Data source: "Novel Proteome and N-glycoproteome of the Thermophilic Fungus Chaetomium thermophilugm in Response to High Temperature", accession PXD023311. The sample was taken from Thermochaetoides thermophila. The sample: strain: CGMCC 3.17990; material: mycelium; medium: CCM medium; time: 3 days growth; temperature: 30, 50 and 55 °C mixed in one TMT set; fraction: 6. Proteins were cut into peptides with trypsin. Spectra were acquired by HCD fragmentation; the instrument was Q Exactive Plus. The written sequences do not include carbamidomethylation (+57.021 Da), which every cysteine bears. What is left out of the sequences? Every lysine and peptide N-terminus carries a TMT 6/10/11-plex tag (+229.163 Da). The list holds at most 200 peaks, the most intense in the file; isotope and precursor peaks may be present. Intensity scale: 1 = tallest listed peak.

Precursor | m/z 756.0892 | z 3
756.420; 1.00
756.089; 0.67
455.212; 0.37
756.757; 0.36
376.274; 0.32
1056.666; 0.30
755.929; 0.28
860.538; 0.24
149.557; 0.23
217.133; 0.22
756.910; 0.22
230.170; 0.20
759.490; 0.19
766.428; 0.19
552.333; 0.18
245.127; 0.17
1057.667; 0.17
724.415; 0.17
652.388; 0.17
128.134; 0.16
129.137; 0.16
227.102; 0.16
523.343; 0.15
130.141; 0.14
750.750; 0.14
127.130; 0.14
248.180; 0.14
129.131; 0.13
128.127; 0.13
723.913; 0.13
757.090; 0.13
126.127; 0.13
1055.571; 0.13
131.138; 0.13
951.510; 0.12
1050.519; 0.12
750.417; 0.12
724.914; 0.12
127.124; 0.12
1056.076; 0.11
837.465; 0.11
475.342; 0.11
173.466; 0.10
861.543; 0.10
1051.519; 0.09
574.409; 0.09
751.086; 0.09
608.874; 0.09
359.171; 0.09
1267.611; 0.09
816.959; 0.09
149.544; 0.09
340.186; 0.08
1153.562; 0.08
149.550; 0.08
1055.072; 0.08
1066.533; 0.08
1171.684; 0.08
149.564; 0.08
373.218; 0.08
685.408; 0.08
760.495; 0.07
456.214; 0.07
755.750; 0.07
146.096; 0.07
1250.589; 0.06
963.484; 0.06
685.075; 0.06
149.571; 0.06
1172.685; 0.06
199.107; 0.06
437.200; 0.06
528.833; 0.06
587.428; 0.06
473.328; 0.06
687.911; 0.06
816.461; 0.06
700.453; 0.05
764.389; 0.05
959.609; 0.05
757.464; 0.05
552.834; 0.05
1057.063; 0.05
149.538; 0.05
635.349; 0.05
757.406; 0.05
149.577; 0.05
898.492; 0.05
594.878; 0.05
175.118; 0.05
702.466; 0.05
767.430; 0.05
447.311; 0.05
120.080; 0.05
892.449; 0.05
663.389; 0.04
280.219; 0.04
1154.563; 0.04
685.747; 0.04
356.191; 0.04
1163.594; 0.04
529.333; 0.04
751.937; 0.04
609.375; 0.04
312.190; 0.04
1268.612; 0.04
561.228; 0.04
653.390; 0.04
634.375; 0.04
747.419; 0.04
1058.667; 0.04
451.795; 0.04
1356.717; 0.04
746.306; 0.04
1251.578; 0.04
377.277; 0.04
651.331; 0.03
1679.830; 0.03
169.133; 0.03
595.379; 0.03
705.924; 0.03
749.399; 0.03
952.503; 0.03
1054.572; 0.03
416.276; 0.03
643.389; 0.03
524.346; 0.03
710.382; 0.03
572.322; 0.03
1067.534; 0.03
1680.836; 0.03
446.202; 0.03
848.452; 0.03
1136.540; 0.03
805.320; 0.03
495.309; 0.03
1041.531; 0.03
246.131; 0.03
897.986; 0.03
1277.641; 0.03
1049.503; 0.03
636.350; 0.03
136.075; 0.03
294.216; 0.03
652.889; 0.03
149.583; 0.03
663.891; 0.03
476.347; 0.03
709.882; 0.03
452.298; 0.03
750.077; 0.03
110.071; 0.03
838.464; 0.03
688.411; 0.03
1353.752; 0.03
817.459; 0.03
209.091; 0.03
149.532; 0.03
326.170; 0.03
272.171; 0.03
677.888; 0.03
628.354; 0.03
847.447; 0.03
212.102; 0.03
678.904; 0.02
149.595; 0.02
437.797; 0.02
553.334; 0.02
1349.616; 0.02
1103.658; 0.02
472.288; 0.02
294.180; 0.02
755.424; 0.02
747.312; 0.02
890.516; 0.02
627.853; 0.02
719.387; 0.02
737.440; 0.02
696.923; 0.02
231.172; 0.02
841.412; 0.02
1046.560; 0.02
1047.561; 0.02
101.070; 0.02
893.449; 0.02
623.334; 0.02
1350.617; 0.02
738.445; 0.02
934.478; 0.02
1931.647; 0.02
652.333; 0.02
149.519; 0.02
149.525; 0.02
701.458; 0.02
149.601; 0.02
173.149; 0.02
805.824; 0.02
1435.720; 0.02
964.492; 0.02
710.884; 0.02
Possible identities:
1. KPFASNLSAQEYVPTR: 0.99
Formula: C97[13C]8H166N24[15N]2O29
Theoretical neutral mass: 2265.2523 Da
Precursor error: -2.9 ppm
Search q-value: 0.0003
Neutral mass: 2265.246 Da
Order not fixed by the main ion series: P2-F3, P14-T15
Peak labels: 101.070: imm. Q, 120.080: imm. F, 126.127: reporter, 127.124: reporter, 127.130: reporter, 128.127: reporter, 128.134: reporter, 129.131: reporter, 129.137: reporter, 130.141: reporter, 131.138: reporter, 136.075: imm. Y, 175.118: y1, 230.170: whole tag, 231.172: whole tag isotope, 294.216: b1++, 356.191: y3-NH3, 373.218: y3, 416.276: b3++, 451.795: b4++, 452.298: b4++ isotope, 472.288: y4, 495.309: b5++, 552.333: b6++, 552.834: b6++ isotope, 553.334: b6++ 2nd isotope, 587.428: b1, 608.874: b7++, 609.375: b7++ isotope, 635.349: y5, 636.350: y5 isotope, 643.389: b8-H2O++, 652.388: b8++, 652.889: b8++ isotope, 653.390: b8++ 2nd isotope, 678.904: b9-H2O++, 687.911: b9++, 688.411: b9++ isotope, 750.077: precursor-H2O+++, 750.417: precursor-NH3+++, 750.750: precursor-NH3+++ isotope, 751.086: precursor-NH3+++ 2nd isotope, 751.937: b10++, 756.089: precursor+++, 756.420: precursor+++ isotope, 756.757: precursor+++ 2nd isotope, 757.090: precursor+++ 3rd isotope, 764.389: y6, 816.461: b11++, 816.959: b11++ isotope, 817.459: b11++ 2nd isotope, 892.449: y7, 893.449: y7 isotope, 897.986: b12++, 898.492: b12++ isotope, 963.484: y8, 964.492: y8 isotope, 1050.519: y9, 1051.519: y9 isotope, 1103.658: b6, 1163.594: y10, 1277.641: y11, 1435.720: y13, 1679.830: y15, 1680.836: y15 isotope